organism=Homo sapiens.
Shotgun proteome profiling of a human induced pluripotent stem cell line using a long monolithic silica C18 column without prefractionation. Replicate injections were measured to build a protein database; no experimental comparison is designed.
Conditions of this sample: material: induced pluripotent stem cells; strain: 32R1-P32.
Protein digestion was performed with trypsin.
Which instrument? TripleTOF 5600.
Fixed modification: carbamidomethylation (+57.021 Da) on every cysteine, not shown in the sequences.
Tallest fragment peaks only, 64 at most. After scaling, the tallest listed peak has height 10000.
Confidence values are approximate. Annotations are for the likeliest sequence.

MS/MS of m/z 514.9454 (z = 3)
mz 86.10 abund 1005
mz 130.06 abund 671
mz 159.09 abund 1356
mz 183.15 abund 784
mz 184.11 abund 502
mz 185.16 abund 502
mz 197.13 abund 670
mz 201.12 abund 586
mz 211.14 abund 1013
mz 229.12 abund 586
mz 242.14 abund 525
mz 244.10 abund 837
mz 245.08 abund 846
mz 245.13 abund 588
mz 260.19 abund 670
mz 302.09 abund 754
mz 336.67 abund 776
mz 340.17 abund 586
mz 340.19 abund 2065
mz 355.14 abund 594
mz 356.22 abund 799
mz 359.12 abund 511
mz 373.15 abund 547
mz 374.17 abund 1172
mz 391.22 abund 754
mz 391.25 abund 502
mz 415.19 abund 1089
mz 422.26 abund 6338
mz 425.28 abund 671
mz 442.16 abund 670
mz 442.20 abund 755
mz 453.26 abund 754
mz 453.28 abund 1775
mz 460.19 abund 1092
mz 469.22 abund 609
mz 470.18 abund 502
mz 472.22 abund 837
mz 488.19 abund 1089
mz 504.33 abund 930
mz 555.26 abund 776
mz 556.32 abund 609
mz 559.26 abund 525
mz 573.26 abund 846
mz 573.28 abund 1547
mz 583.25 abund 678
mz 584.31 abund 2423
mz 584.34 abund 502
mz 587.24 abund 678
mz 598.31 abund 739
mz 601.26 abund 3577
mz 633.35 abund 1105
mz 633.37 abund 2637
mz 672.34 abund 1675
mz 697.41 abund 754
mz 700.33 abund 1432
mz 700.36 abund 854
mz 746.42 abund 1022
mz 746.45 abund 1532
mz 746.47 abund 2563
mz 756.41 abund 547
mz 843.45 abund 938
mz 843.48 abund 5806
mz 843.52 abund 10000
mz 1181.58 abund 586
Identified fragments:
b2	229.12
y2	260.19
int. LEI	356.22
y7(2+)	422.26
int. EGWV	472.22
y4	504.33
y9-NH3(2+)	556.32
b5-H2O	583.25
y10-H2O(2+)	584.34
b5	601.26
y5	633.37
b6	700.33
y6	746.45
y7	843.52
Candidate: LDEGWVPLEIMIK
Assignment confidence: 99%
Monoisotopic mass: 1541.8164 Da
Error: -1.3 ppm
Matched intensity: 38%
Protein's organism: Homo sapiens
Residues the ladder does not order: L1-D2, E3-W5, I10-M11, I12-K13